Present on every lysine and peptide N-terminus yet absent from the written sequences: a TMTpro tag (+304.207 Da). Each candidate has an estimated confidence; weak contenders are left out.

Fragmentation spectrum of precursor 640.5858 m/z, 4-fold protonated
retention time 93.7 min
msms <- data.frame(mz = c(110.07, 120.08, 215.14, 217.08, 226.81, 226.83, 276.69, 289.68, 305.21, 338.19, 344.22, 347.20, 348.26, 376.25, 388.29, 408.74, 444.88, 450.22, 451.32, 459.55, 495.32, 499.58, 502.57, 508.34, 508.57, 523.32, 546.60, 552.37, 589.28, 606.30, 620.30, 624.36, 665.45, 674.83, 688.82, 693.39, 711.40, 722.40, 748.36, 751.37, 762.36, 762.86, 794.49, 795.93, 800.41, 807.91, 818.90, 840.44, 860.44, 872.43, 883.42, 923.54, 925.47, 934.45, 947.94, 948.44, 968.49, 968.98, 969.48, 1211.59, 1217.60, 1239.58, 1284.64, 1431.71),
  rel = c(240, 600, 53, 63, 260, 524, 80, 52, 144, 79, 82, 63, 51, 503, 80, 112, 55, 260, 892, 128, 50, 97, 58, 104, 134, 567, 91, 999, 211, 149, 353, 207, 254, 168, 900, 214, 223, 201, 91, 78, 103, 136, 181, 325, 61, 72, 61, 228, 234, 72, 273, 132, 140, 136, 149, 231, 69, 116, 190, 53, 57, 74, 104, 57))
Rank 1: no confident match
Neutral mass: 2558.314 Da

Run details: Protease used: trypsin. The mass spectrometer used for acquisition was Orbitrap Fusion Lumos.